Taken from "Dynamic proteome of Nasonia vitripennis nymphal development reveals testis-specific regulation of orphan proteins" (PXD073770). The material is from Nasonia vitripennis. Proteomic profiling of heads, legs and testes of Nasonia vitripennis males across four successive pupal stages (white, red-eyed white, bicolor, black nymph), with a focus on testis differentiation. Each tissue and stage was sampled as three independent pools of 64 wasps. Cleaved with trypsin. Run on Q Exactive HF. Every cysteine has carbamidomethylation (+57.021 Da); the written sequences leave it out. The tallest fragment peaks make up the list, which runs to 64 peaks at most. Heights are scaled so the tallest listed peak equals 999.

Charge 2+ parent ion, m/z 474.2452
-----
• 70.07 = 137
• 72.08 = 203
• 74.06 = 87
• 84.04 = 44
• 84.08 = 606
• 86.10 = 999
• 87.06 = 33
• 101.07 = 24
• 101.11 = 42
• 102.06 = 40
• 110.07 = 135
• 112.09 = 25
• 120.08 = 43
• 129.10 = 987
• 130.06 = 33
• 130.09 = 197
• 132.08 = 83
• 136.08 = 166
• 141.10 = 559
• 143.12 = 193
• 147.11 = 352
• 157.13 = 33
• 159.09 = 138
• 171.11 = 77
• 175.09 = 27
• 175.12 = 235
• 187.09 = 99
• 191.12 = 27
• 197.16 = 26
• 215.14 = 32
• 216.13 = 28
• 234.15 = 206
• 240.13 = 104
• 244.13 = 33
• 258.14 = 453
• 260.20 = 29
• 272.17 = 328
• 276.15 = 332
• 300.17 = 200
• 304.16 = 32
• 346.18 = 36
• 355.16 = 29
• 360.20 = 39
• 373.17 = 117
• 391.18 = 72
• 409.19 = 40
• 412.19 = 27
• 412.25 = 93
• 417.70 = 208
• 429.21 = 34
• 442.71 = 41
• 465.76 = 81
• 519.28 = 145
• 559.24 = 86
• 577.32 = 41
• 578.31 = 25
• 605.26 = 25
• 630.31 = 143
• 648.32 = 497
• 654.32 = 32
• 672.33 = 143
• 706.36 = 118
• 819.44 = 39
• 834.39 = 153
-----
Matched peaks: 147.11 -> y1 +K, 276.15 -> y2 +E, 391.18 -> y3 +D, 519.28 -> y4 +K, 648.32 -> y5 +E, 834.39 -> y6 +W, 417.70 -> y6++, 300.17 -> b2 +LW, 429.21 -> b3 +E, 672.33 -> b5 +KD, 129.10 -> y1-H2O, 130.09 -> y1-NH3, 258.14 -> y2-H2O, 373.17 -> y3-H2O, 630.31 -> y5-H2O, 409.19 -> y6-NH3++, 654.32 -> b5-H2O, 272.17 -> a2, 216.13 -> internal-KD-CO, 244.13 -> internal-KD, 84.04 -> E-H2O immonium, 84.08 -> K-NH3 immonium, 86.10 -> L/I immonium, 101.11 -> K immonium, 102.06 -> E immonium, 159.09 -> W immonium
Rank 1: LWEKDEK
How sure: 99%
Theoretical neutral mass: 946.4760 Da
Error: -0.2 ppm
Intensity explained: 66%
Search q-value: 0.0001
Protein: Dipeptidyl peptidase 3 (100117644, A0A7M7H393)
Organism: Nasonia vitripennis
Precursor neutral mass: 946.476 Da